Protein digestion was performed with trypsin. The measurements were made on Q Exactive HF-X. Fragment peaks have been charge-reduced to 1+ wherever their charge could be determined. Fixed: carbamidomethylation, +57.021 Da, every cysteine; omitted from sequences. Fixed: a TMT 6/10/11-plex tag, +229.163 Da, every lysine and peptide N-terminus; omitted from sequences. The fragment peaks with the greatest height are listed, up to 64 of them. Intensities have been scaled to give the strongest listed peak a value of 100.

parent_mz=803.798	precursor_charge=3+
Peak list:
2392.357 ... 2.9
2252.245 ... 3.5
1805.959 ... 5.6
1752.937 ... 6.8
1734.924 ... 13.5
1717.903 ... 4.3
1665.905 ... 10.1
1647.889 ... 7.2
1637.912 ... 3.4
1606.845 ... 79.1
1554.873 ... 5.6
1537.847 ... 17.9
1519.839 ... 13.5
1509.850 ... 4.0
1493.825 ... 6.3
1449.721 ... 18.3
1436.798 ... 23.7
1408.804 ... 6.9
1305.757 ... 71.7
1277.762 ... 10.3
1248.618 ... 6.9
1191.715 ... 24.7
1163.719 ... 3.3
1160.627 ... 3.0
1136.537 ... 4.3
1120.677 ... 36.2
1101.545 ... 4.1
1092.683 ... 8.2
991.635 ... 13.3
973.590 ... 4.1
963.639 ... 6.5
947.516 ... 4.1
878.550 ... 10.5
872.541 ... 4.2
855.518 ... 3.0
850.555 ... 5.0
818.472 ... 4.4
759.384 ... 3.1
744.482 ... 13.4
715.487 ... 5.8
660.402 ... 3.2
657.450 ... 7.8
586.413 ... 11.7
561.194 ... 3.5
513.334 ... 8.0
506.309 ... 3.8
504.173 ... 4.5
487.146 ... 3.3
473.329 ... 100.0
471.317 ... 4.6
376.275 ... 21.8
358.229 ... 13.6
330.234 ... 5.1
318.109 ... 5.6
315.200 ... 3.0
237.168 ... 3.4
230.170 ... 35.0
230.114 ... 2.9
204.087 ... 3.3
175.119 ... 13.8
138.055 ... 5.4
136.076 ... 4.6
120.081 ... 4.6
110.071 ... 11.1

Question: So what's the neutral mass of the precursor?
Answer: From (m/z − 1.00728) × 3 we get 2408.372 Da.

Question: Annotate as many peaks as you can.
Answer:
m/z 136.076: imm(Y)
m/z 230.114: internal TQ
m/z 230.170: intact tag
m/z 237.168: y2 2+
m/z 330.234: a1
m/z 358.229: b1
m/z 376.275: y1
m/z 473.329: y2
m/z 586.413: y3
m/z 657.450: y4
m/z 715.487: b2
m/z 744.482: y5
m/z 850.555: a3
m/z 855.518: y6-NH3
m/z 872.541: y6
m/z 878.550: b3
m/z 963.639: a4
m/z 973.590: y7
m/z 991.635: b4
m/z 1092.683: a5
m/z 1120.677: b5
m/z 1163.719: a6
m/z 1191.715: b6
m/z 1277.762: a7
m/z 1305.757: b7
m/z 1408.804: a8
m/z 1436.798: b8
m/z 1509.850: a9
m/z 1519.839: b9-H2O
m/z 1537.847: b9
m/z 1637.912: a10
m/z 1647.889: b10-H2O
m/z 1665.905: b10
m/z 1734.924: b11-H2O
m/z 1752.937: b11
m/z 1805.959: b12-H2O

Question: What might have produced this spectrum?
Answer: QKYLEANMTQSALPK
Certainty: high

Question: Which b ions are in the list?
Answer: b1, b2, b3, b4, b5, b6, b7, b8, b9, b10 and b11.

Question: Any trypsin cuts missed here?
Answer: Missed after K2; count 1.

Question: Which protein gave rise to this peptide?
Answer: Obg-like ATPase 1 (OLA1, Q9NTK5), residues 280 to 294.

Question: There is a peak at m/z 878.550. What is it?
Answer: Assignment for m/z 878.550: b3, i.e. the first 3 residues (QKY), charge 1+.